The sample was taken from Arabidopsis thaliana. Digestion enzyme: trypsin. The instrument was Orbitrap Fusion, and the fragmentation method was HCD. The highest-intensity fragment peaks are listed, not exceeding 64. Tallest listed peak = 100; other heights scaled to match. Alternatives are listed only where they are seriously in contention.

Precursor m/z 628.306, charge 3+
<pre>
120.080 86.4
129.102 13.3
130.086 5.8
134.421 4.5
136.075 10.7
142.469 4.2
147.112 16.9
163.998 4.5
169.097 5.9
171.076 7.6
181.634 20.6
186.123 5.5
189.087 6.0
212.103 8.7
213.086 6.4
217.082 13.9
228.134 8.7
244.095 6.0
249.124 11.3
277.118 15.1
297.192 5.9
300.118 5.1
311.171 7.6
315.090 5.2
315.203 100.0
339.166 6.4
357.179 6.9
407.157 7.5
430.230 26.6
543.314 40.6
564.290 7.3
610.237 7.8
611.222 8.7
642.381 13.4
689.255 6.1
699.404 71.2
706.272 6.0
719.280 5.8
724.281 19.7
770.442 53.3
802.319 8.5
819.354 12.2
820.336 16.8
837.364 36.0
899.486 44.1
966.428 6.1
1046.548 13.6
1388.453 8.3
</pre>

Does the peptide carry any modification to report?
None.

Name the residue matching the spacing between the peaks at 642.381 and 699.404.
Here the gap is 57.023, a match for glycine (G) with its residue mass of 57.021.

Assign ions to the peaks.
ion	m/z
y1	147.11
y3	315.20
y4	430.23
y5	543.31
y6	642.38
y7	699.40
y8	770.44
y9	899.49
y10	1046.55
b2	217.08
b5	610.24
b6	724.28
b7	837.36
y1-H2O	129.10
y1-NH3	130.09
y3-H2O	297.19
b3-H2O	300.12
b6-H2O	706.27
b7-H2O	819.35
b7-NH3	820.34
b8-H2O	966.43
a2	189.09
int. PA	169.10
int. DP	213.09
int. NL	228.13
int. EN	244.10
int. FE-CO	249.12
int. FE	277.12
int. ENL-H2O	339.17
int. ENL	357.18
int. YEN	407.16
imm(F)	120.08
imm(Y)	136.08

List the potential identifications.
TDTYENLFEAGVIDPAK
Estimated confidence: confident, 99%

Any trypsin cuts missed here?
Missed cleavages: none.

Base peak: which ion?
m/z 315.203 is assigned as y3, that is, the last 3 residues (PAK), charge 1+.